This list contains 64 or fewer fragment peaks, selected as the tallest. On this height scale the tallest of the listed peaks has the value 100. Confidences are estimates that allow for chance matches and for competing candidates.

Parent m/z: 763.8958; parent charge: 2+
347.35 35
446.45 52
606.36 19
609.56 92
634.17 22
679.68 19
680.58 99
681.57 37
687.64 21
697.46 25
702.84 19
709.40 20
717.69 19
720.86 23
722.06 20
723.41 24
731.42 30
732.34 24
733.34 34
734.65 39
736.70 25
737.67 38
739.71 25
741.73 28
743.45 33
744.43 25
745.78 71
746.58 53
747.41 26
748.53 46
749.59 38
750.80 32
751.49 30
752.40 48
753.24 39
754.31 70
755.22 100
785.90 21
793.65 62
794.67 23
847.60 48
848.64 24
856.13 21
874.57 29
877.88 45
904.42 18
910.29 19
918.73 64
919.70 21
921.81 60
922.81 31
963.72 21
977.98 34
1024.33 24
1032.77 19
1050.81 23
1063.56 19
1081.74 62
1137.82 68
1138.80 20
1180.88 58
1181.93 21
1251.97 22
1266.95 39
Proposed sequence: FLESEQLAYVATR
Estimated confidence: high, 99%
Could also be: none found
Modified residues: none
Chemical formula: C69H107N17O22
Calculated monoisotopic mass: 1525.7777 Da
Mass error: -0.4 ppm
Intensity explained: 50%
Cleavages seen: 10 of 12
Residues the ladder does not order: F1-L2, T12-R13
Fragment ions:
* 347.35 = y3
* 446.45 = y4
* 606.36 = b5
* 609.56 = y5
* 634.17 = y11^2
* 680.58 = y6
* 681.57 = y6+i
* 734.65 = b6
* 755.22 = prec-H2O^2
* 793.65 = y7
* 794.67 = y7+i
* 847.60 = b7
* 848.64 = b7+i
* 918.73 = b8
* 919.70 = b8+i
* 921.81 = y8
* 922.81 = y8+i
* 1032.77 = y9-H2O
* 1050.81 = y9
* 1081.74 = b9
* 1137.82 = y10
* 1138.80 = y10+i
* 1180.88 = b10
* 1181.93 = b10+i
* 1251.97 = b11
* 1266.95 = y11

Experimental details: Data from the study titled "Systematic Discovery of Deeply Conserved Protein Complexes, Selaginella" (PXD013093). Organism of origin: Selaginella moellendorffii. Sample details: run type: fraction series; material: green tissue; extract: native protein extract, size exclusion chromatography; fraction: SEC fraction 23. enzyme=trypsin. The instrument was Orbitrap Fusion Lumos. Fragment tolerance: 0.5 m/z.